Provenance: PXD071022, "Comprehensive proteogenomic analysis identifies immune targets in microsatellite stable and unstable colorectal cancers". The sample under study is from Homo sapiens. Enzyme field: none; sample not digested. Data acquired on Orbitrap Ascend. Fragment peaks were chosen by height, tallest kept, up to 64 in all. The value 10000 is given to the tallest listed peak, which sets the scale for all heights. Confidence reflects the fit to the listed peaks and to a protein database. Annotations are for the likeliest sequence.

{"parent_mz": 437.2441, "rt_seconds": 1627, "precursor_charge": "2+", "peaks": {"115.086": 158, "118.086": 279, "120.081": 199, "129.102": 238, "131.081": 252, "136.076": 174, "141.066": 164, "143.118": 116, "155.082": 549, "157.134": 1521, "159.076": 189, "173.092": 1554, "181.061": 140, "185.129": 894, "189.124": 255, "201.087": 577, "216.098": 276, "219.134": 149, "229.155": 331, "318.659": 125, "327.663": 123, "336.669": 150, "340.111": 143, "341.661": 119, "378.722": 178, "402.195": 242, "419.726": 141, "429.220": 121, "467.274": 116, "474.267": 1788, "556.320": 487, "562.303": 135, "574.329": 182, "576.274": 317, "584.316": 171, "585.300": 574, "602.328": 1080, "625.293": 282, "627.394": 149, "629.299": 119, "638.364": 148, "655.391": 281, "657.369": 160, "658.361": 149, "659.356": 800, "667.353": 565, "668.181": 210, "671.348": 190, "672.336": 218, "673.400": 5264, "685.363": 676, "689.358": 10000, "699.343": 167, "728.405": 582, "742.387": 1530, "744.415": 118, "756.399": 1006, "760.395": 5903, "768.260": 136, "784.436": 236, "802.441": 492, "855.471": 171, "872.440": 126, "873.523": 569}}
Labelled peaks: 118.086 = y(1), 189.124 = y(2), 673.400 = y(7), 802.441 = y(8), 201.087 = b(2), 584.316 = b(6), 685.363 = b(7), 756.399 = b(8), 655.391 = y(7)-H2O, 784.436 = y(8)-H2O, 667.353 = b(7)-H2O, 173.092 = a(2), 556.320 = a(6), 657.369 = a(7), 728.405 = a(8)
What it could be: {"AEGARVTAV": 0.99}
Calculated mass: 872.4716 Da
Share of listed intensity explained: 28%
Cleavages seen: 5 of 8
Precursor neutral mass: 872.474 Da